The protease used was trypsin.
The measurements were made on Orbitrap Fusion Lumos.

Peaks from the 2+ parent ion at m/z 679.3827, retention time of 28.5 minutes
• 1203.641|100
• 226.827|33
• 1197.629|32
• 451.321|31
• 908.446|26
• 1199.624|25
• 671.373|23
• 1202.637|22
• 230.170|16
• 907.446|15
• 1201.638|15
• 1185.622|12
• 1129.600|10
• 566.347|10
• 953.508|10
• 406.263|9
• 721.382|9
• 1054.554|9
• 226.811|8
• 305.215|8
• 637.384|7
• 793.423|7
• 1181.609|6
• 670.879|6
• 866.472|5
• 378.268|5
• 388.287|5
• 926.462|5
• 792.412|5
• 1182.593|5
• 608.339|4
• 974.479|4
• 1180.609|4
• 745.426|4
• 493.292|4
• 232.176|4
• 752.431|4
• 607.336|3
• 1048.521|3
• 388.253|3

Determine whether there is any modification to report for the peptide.
Yes. Modification entry: a TMTpro tag on the N-terminus and a TMTpro tag on K7.

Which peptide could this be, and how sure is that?
(tmtpro)-TSNNADK(tmtpro)
Chance of being right: 99%

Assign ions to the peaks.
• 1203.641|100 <?>
• 226.827|33 <?>
• 1197.629|32 <?>
• 451.321|31 <y1+>
• 908.446|26 <?>
• 1199.624|25 <?>
• 671.373|23 <?>
• 1202.637|22 <?>
• 230.170|16 <?>
• 907.446|15 <b6+>
• 1201.638|15 <?>
• 1185.622|12 <?>
• 1129.600|10 <?>
• 566.347|10 <y2+>
• 953.508|10 <?>
• 406.263|9 <b1+>
• 721.382|9 <b4+>
• 1054.554|9 <?>
• 226.811|8 <?>
• 305.215|8 <cleaved tag>
• 637.384|7 <y3+>
• 793.423|7 <?>
• 1181.609|6 <?>
• 670.879|6 <?>
• 866.472|5 <?>
• 378.268|5 <a1+>
• 388.287|5 <?>
• 926.462|5 <?>
• 792.412|5 <b5+>
• 1182.593|5 <?>
• 608.339|4 <?>
• 974.479|4 <?>
• 1180.609|4 <?>
• 745.426|4 <?>
• 493.292|4 <b2+>
• 232.176|4 <?>
• 752.431|4 <?>
• 607.336|3 <b3+>
• 1048.521|3 <?>
• 388.253|3 <?>

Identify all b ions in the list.
b1, b2, b3, b4, b5 and b6.

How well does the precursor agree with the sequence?
The calculated m/z is 679.3820, so the error is +1.0 ppm.

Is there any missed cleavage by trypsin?
No missed cleavages.

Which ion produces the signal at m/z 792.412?
The peak at m/z 792.412 is assigned to b5+, which represents the first 5 residues (TSNNA), charge 1+.